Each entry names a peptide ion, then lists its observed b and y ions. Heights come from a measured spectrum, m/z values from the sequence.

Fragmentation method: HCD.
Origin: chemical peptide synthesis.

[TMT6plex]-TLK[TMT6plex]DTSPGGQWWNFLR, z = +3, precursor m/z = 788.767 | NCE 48
mass_to_charge=175.119, RelativeIntensity=100, label=y1+
mass_to_charge=288.203, RelativeIntensity=19, label=y2+
mass_to_charge=331.218, RelativeIntensity=78, label=b1+
mass_to_charge=401.284, RelativeIntensity=9, label=b3++
mass_to_charge=435.271, RelativeIntensity=15, label=y3+
mass_to_charge=444.302, RelativeIntensity=30, label=b2+
mass_to_charge=458.797, RelativeIntensity=86, label=b4++
mass_to_charge=509.321, RelativeIntensity=17, label=b5++
mass_to_charge=549.314, RelativeIntensity=18, label=y4+
mass_to_charge=552.837, RelativeIntensity=28, label=b6++
mass_to_charge=629.874, RelativeIntensity=14, label=b8++
mass_to_charge=658.385, RelativeIntensity=17, label=b9++
mass_to_charge=722.414, RelativeIntensity=24, label=b10++
mass_to_charge=735.394, RelativeIntensity=12, label=y5+
mass_to_charge=815.454, RelativeIntensity=4, label=b11++
mass_to_charge=916.587, RelativeIntensity=11, label=b4+
mass_to_charge=1017.634, RelativeIntensity=4, label=b5+
mass_to_charge=1104.667, RelativeIntensity=5, label=b6+
mass_to_charge=1163.574, RelativeIntensity=6, label=y9+
mass_to_charge=1260.627, RelativeIntensity=12, label=y10+
mass_to_charge=1347.659, RelativeIntensity=4, label=y11+
mass_to_charge=1448.707, RelativeIntensity=7, label=y12+

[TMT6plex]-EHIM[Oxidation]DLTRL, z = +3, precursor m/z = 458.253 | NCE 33
mass_to_charge=132.102, RelativeIntensity=1, label=y1+
mass_to_charge=248.639, RelativeIntensity=22, label=b2++
mass_to_charge=288.203, RelativeIntensity=2, label=y2+
mass_to_charge=305.182, RelativeIntensity=11, label=b3++
mass_to_charge=309.184, RelativeIntensity=1, label=y5++
mass_to_charge=359.213, RelativeIntensity=23, label=b1+
mass_to_charge=378.699, RelativeIntensity=7, label=b4++
mass_to_charge=382.702, RelativeIntensity=4, label=y6++
mass_to_charge=389.251, RelativeIntensity=13, label=y3+
mass_to_charge=436.213, RelativeIntensity=10, label=b5++
mass_to_charge=439.244, RelativeIntensity=4, label=y7++
mass_to_charge=496.272, RelativeIntensity=100, label=b2+
mass_to_charge=502.335, RelativeIntensity=16, label=y4+
mass_to_charge=507.774, RelativeIntensity=1, label=y8++
mass_to_charge=609.356, RelativeIntensity=5, label=b3+
mass_to_charge=617.362, RelativeIntensity=22, label=y5+
mass_to_charge=764.397, RelativeIntensity=11, label=y6+

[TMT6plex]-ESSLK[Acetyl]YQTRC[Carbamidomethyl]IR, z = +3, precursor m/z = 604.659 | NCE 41
mass_to_charge=175.119, RelativeIntensity=100, label=y1+
mass_to_charge=288.203, RelativeIntensity=14, label=y2+
mass_to_charge=302.671, RelativeIntensity=3, label=y4++
mass_to_charge=353.195, RelativeIntensity=4, label=y5++
mass_to_charge=359.213, RelativeIntensity=29, label=b1+
mass_to_charge=408.737, RelativeIntensity=3, label=b5++
mass_to_charge=417.224, RelativeIntensity=2, label=y6++
mass_to_charge=446.245, RelativeIntensity=25, label=b2+
mass_to_charge=448.234, RelativeIntensity=27, label=y3+
mass_to_charge=498.756, RelativeIntensity=5, label=y7++
mass_to_charge=533.277, RelativeIntensity=80, label=b3+
mass_to_charge=583.809, RelativeIntensity=5, label=y8++
mass_to_charge=604.335, RelativeIntensity=10, label=y4+
mass_to_charge=640.351, RelativeIntensity=6, label=y9++
mass_to_charge=646.361, RelativeIntensity=50, label=b4+
mass_to_charge=682.872, RelativeIntensity=10, label=b9++
mass_to_charge=683.867, RelativeIntensity=8, label=y10++
mass_to_charge=705.382, RelativeIntensity=5, label=y5+
mass_to_charge=727.383, RelativeIntensity=28, label=y11++
mass_to_charge=762.888, RelativeIntensity=7, label=b10++
mass_to_charge=819.430, RelativeIntensity=9, label=b11++
mass_to_charge=833.441, RelativeIntensity=2, label=y6+
mass_to_charge=996.504, RelativeIntensity=3, label=y7+
mass_to_charge=1107.588, RelativeIntensity=3, label=b7+

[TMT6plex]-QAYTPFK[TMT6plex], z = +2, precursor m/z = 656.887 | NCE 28
mass_to_charge=358.229, RelativeIntensity=82, label=b1+
mass_to_charge=376.276, RelativeIntensity=33, label=y1+
mass_to_charge=429.266, RelativeIntensity=55, label=b2+
mass_to_charge=523.344, RelativeIntensity=5, label=y2+
mass_to_charge=592.329, RelativeIntensity=47, label=b3+
mass_to_charge=620.397, RelativeIntensity=100, label=y3+
mass_to_charge=693.377, RelativeIntensity=65, label=b4+
mass_to_charge=721.445, RelativeIntensity=36, label=y4+
mass_to_charge=884.508, RelativeIntensity=21, label=y5+
mass_to_charge=955.545, RelativeIntensity=28, label=y6+

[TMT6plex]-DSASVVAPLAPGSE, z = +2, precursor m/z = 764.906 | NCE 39
mass_to_charge=148.060, RelativeIntensity=21, label=y1+
mass_to_charge=235.092, RelativeIntensity=30, label=y2+
mass_to_charge=292.114, RelativeIntensity=12, label=y3+
mass_to_charge=345.197, RelativeIntensity=31, label=b1+
mass_to_charge=389.167, RelativeIntensity=100, label=y4+
mass_to_charge=432.229, RelativeIntensity=9, label=b2+
mass_to_charge=460.204, RelativeIntensity=6, label=y5+
mass_to_charge=503.266, RelativeIntensity=15, label=b3+
mass_to_charge=590.298, RelativeIntensity=64, label=b4+
mass_to_charge=689.367, RelativeIntensity=95, label=b5+
mass_to_charge=788.435, RelativeIntensity=78, label=b6+
mass_to_charge=859.472, RelativeIntensity=69, label=b7+
mass_to_charge=956.525, RelativeIntensity=10, label=b8+
mass_to_charge=1069.609, RelativeIntensity=8, label=b9+

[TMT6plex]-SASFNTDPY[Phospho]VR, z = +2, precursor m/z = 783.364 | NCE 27
mass_to_charge=175.119, RelativeIntensity=8, label=y1+
mass_to_charge=317.202, RelativeIntensity=4, label=b1+
mass_to_charge=388.239, RelativeIntensity=4, label=b2+
mass_to_charge=475.271, RelativeIntensity=3, label=b3+
mass_to_charge=614.270, RelativeIntensity=100, label=y4+
mass_to_charge=622.340, RelativeIntensity=3, label=b4+
mass_to_charge=729.297, RelativeIntensity=1, label=y5+
mass_to_charge=736.383, RelativeIntensity=2, label=b5+
mass_to_charge=830.344, RelativeIntensity=1, label=y6+
mass_to_charge=837.430, RelativeIntensity=2, label=b6+
mass_to_charge=952.457, RelativeIntensity=40, label=b7+

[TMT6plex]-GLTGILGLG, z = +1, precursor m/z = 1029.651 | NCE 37
mass_to_charge=189.123, RelativeIntensity=1, label=y2+
mass_to_charge=287.192, RelativeIntensity=24, label=b1+
mass_to_charge=400.276, RelativeIntensity=33, label=b2+
mass_to_charge=501.323, RelativeIntensity=30, label=b3+
mass_to_charge=558.345, RelativeIntensity=100, label=b4+
mass_to_charge=671.429, RelativeIntensity=54, label=b5+
mass_to_charge=784.513, RelativeIntensity=21, label=b6+
mass_to_charge=841.534, RelativeIntensity=21, label=b7+
mass_to_charge=954.619, RelativeIntensity=4, label=b8+

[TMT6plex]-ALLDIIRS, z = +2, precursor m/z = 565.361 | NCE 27
mass_to_charge=301.207, RelativeIntensity=2, label=b1+
mass_to_charge=375.235, RelativeIntensity=2, label=y3+
mass_to_charge=414.291, RelativeIntensity=2, label=b2+
mass_to_charge=488.319, RelativeIntensity=100, label=y4+
mass_to_charge=512.839, RelativeIntensity=2, label=b7++
mass_to_charge=527.375, RelativeIntensity=1, label=b3+
mass_to_charge=642.402, RelativeIntensity=94, label=b4+
mass_to_charge=755.486, RelativeIntensity=2, label=b5+
mass_to_charge=829.514, RelativeIntensity=2, label=y7+

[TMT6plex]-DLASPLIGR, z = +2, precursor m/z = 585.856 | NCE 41
mass_to_charge=175.119, RelativeIntensity=60, label=y1+
mass_to_charge=232.140, RelativeIntensity=17, label=y2+
mass_to_charge=345.197, RelativeIntensity=72, label=b1+
mass_to_charge=458.281, RelativeIntensity=35, label=b2+
mass_to_charge=529.318, RelativeIntensity=48, label=b3+
mass_to_charge=555.361, RelativeIntensity=23, label=y5+
mass_to_charge=616.350, RelativeIntensity=100, label=b4+
mass_to_charge=642.393, RelativeIntensity=14, label=y6+
mass_to_charge=713.430, RelativeIntensity=27, label=y7+
mass_to_charge=826.515, RelativeIntensity=96, label=y8+
mass_to_charge=939.571, RelativeIntensity=3, label=b7+

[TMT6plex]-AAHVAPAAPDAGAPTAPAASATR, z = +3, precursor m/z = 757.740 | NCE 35
mass_to_charge=175.119, RelativeIntensity=5, label=y1+
mass_to_charge=255.155, RelativeIntensity=17, label=b3++
mass_to_charge=276.167, RelativeIntensity=1, label=y2+
mass_to_charge=301.207, RelativeIntensity=4, label=b1+
mass_to_charge=304.690, RelativeIntensity=18, label=b4++
mass_to_charge=337.185, RelativeIntensity=5, label=y7++
mass_to_charge=340.208, RelativeIntensity=39, label=b5++
mass_to_charge=347.204, RelativeIntensity=1, label=y3+
mass_to_charge=372.244, RelativeIntensity=14, label=b2+
mass_to_charge=372.704, RelativeIntensity=1, label=y8++
mass_to_charge=388.734, RelativeIntensity=10, label=b6++
mass_to_charge=424.253, RelativeIntensity=27, label=b7++
mass_to_charge=434.236, RelativeIntensity=3, label=y4+
mass_to_charge=459.772, RelativeIntensity=18, label=b8++
mass_to_charge=471.754, RelativeIntensity=4, label=y10++
mass_to_charge=505.273, RelativeIntensity=3, label=y5+
mass_to_charge=508.298, RelativeIntensity=3, label=b9++
mass_to_charge=509.303, RelativeIntensity=53, label=b3+
mass_to_charge=565.811, RelativeIntensity=8, label=b10++
mass_to_charge=576.310, RelativeIntensity=3, label=y6+
mass_to_charge=601.330, RelativeIntensity=4, label=b11++
mass_to_charge=608.372, RelativeIntensity=47, label=b4+
mass_to_charge=629.841, RelativeIntensity=8, label=b12++
mass_to_charge=665.359, RelativeIntensity=2, label=b13++
mass_to_charge=673.363, RelativeIntensity=39, label=y7+
mass_to_charge=677.341, RelativeIntensity=1, label=y15++
mass_to_charge=679.409, RelativeIntensity=74, label=b5+
mass_to_charge=744.400, RelativeIntensity=15, label=y8+
mass_to_charge=776.462, RelativeIntensity=2, label=b6+
mass_to_charge=845.448, RelativeIntensity=12, label=y9+
mass_to_charge=847.499, RelativeIntensity=16, label=b7+
mass_to_charge=918.536, RelativeIntensity=27, label=b8+
mass_to_charge=942.500, RelativeIntensity=100, label=y10+
mass_to_charge=1013.537, RelativeIntensity=8, label=y11+
mass_to_charge=1070.559, RelativeIntensity=22, label=y12+
mass_to_charge=1130.616, RelativeIntensity=2, label=b10+
mass_to_charge=1141.596, RelativeIntensity=16, label=y13+
mass_to_charge=1256.623, RelativeIntensity=6, label=y14+
mass_to_charge=1258.674, RelativeIntensity=3, label=b12+
mass_to_charge=1329.711, RelativeIntensity=4, label=b13+
mass_to_charge=1353.676, RelativeIntensity=24, label=y15+
mass_to_charge=1424.713, RelativeIntensity=2, label=y16+
mass_to_charge=1592.803, RelativeIntensity=2, label=y18+